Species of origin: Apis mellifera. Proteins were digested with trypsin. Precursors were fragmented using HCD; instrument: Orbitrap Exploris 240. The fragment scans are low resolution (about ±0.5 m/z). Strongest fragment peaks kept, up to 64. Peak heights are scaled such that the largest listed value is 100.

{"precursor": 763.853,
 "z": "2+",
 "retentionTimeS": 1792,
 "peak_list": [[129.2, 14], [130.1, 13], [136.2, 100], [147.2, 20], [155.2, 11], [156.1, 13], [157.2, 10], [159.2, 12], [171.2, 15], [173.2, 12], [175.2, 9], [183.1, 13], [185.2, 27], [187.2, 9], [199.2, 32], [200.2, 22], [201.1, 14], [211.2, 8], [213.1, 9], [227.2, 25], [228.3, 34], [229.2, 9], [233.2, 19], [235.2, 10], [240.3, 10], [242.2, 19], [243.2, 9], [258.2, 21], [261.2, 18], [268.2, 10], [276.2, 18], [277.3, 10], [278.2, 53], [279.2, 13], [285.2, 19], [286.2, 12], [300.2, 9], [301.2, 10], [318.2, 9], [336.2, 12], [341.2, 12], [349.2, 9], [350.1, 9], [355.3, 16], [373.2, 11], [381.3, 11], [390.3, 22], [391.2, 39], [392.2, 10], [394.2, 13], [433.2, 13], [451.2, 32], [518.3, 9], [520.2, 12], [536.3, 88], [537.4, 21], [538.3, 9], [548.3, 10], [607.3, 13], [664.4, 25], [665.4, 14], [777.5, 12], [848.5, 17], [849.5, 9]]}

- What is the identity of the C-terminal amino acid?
  K, that is, lysine.

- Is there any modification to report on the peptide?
  Negative.

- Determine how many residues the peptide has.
  14 amino acid residues.

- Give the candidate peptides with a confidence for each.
  DGYDDIAIGAPYEK (99%)

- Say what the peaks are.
  129.2 [y_1-H2O]; 136.2 [Imm-Y]; 147.2 [y_1]; 155.2 [b_2-H2O]; 173.2 [b_2]; 258.2 [y_2-H2O]; 276.2 [y_2]; 318.2 [b_3-H2O]; 336.2 [b_3]; 433.2 [b_4-H2O]; 451.2 [b_4]; 536.3 [y_4]; 537.4 [y_4 13C]; 548.3 [b_5-H2O]; 607.3 [y_5]; 664.4 [y_6]; 665.4 [y_6 13C]; 777.5 [y_7]; 848.5 [y_8]; 849.5 [y_8 13C]

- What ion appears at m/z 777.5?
  You are looking at y_7 at m/z 777.5, which corresponds to the last 7 residues (IGAPYEK), charge 1+.

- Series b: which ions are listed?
  b2, b3 and b4.

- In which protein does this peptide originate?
  Integrin alpha-PS1 isoform X1 (LOC552742, A0A7M7RDN6), residues 386 to 399.

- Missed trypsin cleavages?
  Zero.